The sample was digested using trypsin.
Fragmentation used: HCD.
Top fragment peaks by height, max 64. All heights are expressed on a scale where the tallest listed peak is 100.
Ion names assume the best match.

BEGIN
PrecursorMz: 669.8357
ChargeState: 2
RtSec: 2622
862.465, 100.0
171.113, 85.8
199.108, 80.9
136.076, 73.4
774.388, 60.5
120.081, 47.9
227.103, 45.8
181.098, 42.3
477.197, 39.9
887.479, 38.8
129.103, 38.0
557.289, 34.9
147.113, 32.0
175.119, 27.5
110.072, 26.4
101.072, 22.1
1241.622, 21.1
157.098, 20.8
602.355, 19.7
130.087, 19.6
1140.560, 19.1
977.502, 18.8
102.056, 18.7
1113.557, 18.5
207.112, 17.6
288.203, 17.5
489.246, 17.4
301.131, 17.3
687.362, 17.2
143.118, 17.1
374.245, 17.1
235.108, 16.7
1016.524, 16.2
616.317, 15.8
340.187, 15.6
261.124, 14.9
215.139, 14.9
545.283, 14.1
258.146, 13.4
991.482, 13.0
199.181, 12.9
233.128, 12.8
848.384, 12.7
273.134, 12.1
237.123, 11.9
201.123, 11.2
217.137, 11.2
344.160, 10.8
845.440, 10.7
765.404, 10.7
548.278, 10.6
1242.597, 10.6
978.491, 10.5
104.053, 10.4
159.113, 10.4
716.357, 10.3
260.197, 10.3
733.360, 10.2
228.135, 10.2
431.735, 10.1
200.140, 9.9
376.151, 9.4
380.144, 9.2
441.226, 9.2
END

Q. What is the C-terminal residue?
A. Lysine (K)

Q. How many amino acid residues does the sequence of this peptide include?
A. Peptide length = 11 residues.

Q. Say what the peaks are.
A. 862.465 is y7; 171.113 is a2; 199.108 is b2; 136.076 is imm Y; 181.098 is b2-H2O; 477.197 is b4; 129.103 is y1-H2O; 147.113 is y1; 1241.622 is y10; 602.355 is y5; 130.087 is y1-NH3; 1140.560 is y9; 977.502 is y8; 489.246 is y8^2; 374.245 is y3; 261.124 is internal PY; 233.128 is internal PY-CO; 344.160 is b3-H2O; 845.440 is y7-NH3; 765.404 is y6; 716.357 is internal PYLDNL; 260.197 is y2; 228.135 is internal NL; 431.735 is y7^2; 200.140 is internal NL-CO; 376.151 is internal YDP; 380.144 is internal TYD

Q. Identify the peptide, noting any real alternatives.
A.
* PTYDPYLDNLK | confident, 99%

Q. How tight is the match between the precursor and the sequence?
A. Since the calculated m/z is 669.8324, the error works out to +4.9 ppm.

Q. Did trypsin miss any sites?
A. The peptide contains none.

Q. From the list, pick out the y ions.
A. y1, y2, y3, y5, y6, y7, y8, y9 and y10.